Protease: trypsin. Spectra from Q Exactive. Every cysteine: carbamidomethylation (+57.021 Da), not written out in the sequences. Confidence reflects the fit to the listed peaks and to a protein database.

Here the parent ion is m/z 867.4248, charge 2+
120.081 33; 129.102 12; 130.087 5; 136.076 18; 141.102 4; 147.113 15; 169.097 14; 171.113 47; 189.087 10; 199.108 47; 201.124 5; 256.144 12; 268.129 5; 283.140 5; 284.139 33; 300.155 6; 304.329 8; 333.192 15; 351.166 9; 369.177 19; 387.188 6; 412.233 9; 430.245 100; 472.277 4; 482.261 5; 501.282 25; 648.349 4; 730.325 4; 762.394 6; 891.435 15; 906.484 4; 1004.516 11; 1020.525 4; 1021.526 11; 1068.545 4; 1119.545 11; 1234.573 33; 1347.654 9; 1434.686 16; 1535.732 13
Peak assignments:
147.113: y1
333.192: y2
430.245: y3
501.282: y4
648.349: y5
762.394: y6
891.435: y7
1004.516: y8
1119.545: y9
1234.573: y10
1347.654: y11
1434.686: y12
1535.732: y13
199.108: b2
300.155: b3
387.188: b4
730.325: b7
129.102: y1-H2O
130.087: y1-NH3
412.233: y3-H2O
369.177: b4-H2O
482.261: b5-H2O
171.113: a2
141.102: internal-AP-CO
169.097: internal-AP
189.087: internal-TS
201.124: internal-SL
256.144: internal-PW-CO
284.139: internal-PW
120.081: imm F
Candidate sequences:
1. TPTSLDDIENFAPWK (0.99)
Modifications: none
Formula: C79H116N18O26
Calculated mass: 1732.8308 Da
Mass error: +2.4 ppm
Matched intensity: 88%
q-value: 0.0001